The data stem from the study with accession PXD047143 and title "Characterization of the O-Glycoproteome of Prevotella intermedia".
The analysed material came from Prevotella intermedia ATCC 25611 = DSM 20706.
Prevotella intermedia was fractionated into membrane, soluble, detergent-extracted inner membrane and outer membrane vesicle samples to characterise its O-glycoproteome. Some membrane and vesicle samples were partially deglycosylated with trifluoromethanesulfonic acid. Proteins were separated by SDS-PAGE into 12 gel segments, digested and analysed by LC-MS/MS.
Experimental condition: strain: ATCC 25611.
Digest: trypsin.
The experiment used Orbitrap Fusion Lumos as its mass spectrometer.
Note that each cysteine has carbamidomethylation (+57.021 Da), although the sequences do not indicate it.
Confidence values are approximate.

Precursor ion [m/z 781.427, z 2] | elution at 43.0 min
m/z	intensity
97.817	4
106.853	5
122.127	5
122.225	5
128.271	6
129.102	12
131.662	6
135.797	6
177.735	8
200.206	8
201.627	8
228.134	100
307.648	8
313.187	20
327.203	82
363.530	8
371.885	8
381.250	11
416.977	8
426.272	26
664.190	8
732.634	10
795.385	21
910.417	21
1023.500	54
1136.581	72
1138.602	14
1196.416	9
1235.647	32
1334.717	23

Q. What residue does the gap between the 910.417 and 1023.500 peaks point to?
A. With a residue mass of 113.084, leucine or isoleucine (L/I) matches the gap of 113.083.

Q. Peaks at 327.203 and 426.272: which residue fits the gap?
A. Difference 99.069, in line with valine (V) (residue mass 99.068).

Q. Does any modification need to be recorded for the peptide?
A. None to report.

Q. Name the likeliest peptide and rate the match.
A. INVVILDFDEEKK (confidence 0.99)

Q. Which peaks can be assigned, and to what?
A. {"795.385": "y(6)", "910.417": "y(7)", "1023.500": "y(8)", "1136.581": "y(9)", "1235.647": "y(10)", "1334.717": "y(11)", "228.134": "b(2)", "327.203": "b(3)", "426.272": "b(4)", "129.102": "y(1)-H2O", "313.187": "NVV internal"}

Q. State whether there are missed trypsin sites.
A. Missed after K12; count 1.

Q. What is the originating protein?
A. Small ribosomal subunit protein bS1 (hbp, Q8VUE2), residues 262 to 274 (other genes whose proteins hold it: 3).